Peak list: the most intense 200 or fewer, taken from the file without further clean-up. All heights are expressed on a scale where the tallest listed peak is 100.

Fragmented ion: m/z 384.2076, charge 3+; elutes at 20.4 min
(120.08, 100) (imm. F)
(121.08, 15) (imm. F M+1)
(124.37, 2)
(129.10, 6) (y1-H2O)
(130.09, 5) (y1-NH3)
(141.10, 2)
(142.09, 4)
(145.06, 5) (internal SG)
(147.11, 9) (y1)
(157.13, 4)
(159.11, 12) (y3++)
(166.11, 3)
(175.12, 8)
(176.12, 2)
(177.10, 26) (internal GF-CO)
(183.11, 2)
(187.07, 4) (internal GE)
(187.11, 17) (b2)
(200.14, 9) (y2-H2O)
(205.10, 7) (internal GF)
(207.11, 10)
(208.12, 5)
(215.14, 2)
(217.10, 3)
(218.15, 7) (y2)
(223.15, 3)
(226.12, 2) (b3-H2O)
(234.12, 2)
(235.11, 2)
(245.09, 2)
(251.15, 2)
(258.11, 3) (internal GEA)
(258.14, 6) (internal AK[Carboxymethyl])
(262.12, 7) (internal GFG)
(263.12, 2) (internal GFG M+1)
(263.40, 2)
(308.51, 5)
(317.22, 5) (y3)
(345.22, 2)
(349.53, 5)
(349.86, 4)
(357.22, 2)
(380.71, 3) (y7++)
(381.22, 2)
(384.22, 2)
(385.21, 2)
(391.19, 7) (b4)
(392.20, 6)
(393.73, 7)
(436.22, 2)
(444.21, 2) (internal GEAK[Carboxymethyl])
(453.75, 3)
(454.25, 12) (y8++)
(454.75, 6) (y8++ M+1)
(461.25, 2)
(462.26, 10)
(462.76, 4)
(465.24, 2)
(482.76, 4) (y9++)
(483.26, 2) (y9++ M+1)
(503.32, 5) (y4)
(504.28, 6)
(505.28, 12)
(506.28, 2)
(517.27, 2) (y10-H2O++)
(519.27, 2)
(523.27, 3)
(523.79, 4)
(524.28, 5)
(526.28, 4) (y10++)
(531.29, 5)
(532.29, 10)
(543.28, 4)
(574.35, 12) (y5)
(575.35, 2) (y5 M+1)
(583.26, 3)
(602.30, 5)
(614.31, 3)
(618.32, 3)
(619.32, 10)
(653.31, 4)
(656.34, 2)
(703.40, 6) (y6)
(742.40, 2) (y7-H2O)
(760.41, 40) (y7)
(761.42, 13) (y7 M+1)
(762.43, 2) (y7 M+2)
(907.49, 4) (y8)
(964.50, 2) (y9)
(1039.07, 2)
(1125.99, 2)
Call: VSGFGEAK[Carboxymethyl]VAK [75%]
Precursor neutral mass: 1149.601 Da

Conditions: The analysed material came from Caenorhabditis elegans. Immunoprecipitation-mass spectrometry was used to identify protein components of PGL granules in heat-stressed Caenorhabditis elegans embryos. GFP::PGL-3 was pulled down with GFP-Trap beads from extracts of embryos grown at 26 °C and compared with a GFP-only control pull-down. Sample details: material: embryos; treatment: heat stress (26 °C); extract: GFP-Trap immunoprecipitation. Proteolysis: trypsin. The spectra come from Orbitrap Exploris 480, and fragmentation was by HCD.